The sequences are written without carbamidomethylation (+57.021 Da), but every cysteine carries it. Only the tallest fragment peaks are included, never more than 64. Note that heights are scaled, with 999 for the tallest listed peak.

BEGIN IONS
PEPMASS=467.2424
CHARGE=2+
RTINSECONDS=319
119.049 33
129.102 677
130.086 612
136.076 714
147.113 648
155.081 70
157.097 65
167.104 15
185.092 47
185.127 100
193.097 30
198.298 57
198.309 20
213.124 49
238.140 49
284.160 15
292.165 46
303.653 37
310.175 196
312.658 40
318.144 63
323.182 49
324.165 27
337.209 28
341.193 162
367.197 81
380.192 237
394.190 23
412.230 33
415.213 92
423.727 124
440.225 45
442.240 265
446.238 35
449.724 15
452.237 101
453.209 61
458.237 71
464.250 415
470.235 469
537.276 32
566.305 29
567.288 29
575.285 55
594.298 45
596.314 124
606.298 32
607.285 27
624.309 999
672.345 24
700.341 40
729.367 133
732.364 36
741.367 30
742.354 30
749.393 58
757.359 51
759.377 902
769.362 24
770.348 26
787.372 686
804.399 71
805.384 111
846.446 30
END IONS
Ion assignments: y1-H2O 129.10, y1-NH3 130.09, imm(Y) 136.08, y1 147.11, int PG 155.08, a2 157.10, b2 185.09, y2-H2O 292.17, b6-H2O^2 303.65, y2 310.18, b6^2 312.66, int PGY 318.14, b3-H2O 323.18, b3-NH3 324.17, b3 341.19, y3 367.20, b7^2 394.19, y7-NH3^2 415.21, y7^2 423.73, int REPG 440.23, a4 442.24, y4-H2O 446.24, b4-NH3 453.21, precursor-H2O^2 458.24, y4 464.25, b4 470.24, int PREPG 537.28, b5 567.29, y5-H2O 575.29, a6 596.31, b6-H2O 606.30, b6-NH3 607.29, b6 624.31, int PREPGY 700.34, y6-NH3 732.36, y6 749.39, a7 759.38, b7-H2O 769.36, b7-NH3 770.35, b7 787.37, y7 846.45
Top candidate: SPREPGYK
Confidence: confident
Molecular formula: C41H64N12O13
Theoretical neutral mass: 932.4716 Da
Precursor mass error: -1.4 ppm
Share of listed intensity explained: 86%
Source protein: Thyroid hormone receptor-associated protein 3 (THRAP3, Q9Y2W1)
Organism: Homo sapiens
Precursor neutral mass: 932.470 Da

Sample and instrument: Source species: Homo sapiens. The sample: strain: HEK293; material: cells; extract: total proteome; method: SILAC labelling; fraction: 08. Protease for the digest: trypsin. Fragmentation technique: HCD.